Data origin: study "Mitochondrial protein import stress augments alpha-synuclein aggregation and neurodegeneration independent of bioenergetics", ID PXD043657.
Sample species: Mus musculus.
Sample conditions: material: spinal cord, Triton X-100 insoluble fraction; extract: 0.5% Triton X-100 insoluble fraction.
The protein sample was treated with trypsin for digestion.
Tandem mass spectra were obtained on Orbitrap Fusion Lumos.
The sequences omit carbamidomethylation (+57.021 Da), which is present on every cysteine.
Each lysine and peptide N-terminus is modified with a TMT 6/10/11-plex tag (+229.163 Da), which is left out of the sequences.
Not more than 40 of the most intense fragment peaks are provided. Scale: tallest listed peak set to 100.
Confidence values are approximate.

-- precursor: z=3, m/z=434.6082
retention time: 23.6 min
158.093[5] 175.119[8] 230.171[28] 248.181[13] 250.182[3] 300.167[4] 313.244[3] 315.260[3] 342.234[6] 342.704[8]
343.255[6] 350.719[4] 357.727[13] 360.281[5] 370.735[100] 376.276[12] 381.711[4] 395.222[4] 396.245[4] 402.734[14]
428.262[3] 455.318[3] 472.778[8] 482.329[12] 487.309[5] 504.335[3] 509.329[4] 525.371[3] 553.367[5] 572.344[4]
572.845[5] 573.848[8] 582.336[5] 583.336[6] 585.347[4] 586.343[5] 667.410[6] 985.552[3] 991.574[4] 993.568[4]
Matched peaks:
- 376.276: y1+ +K
- 504.335: y2+ +Q
- 343.255: b1+ +L
- 250.182: b2++ +R
- 487.309: y2-NH3+
- 482.329: b2-NH3+
- 553.367: b3-NH3+
- 667.410: b4-NH3+
- 315.260: a1+
- 230.171: tag ion
Potential peptides:
#1 LRANNQK, 99%
Modified residues: only the fixed ones
Calculated mass: 1300.7981 Da
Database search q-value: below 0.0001
Protein match: Spectrin beta chain (Sptbn2, Q68FG2)
Taxon: Mus musculus
Order not shown by the fragments: A3-N5